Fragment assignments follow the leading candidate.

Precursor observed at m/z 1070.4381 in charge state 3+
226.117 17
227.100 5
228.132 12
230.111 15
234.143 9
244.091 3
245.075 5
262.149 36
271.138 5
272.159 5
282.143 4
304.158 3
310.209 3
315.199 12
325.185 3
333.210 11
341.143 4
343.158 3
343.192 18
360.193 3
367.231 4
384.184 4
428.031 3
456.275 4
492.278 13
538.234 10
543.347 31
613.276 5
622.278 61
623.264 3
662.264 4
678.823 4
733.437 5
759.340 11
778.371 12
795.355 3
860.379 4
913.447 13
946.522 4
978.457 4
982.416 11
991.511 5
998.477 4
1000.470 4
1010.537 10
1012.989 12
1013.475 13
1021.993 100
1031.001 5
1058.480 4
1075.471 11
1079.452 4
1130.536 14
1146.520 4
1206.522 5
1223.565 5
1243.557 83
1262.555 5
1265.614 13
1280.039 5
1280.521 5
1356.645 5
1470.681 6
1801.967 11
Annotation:
262.149 y2 +SR
622.278 y6
759.340 y7 +H
860.379 y8 +T
1075.471 y10 +SQ
538.234 y10^2
1146.520 y11 +A
1243.557 y12 +P
1356.645 y13 +I
678.823 y13^2
1470.681 y14 +N
1079.452 y19^2
230.111 b3 +ASA
343.192 b4 +L
456.275 b5 +L
613.276 y12-H2O^2
325.185 b4-H2O
315.199 a4
272.159 int. SAL
384.184 int. PASQ
Top hit: ASALLFS[+79.9663]S[+79.9663]DEEDQWNIPASQTHSASDSR
Est. probability: 90%
Mods: phosphorylation on S7 and phosphorylation on S8
Chemical formula: C128H195N37O56P2
Calculated monoisotopic mass: 3208.3024 Da
Precursor error: -3.1 ppm
Matched intensity: 42%
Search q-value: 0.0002
Precursor neutral mass: 3208.292 Da

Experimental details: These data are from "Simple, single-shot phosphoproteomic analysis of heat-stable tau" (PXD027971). Species in the dataset: Macaca mulatta and Rattus norvegicus. Recorded for this sample: material: dorsolateral prefrontal cortex; time: 25.3 years of age; age group: aged; extract: heat-stable fraction, TiO2 phosphopeptide enrichment. Digestion protease: trypsin. Acquisition instrument: Q Exactive.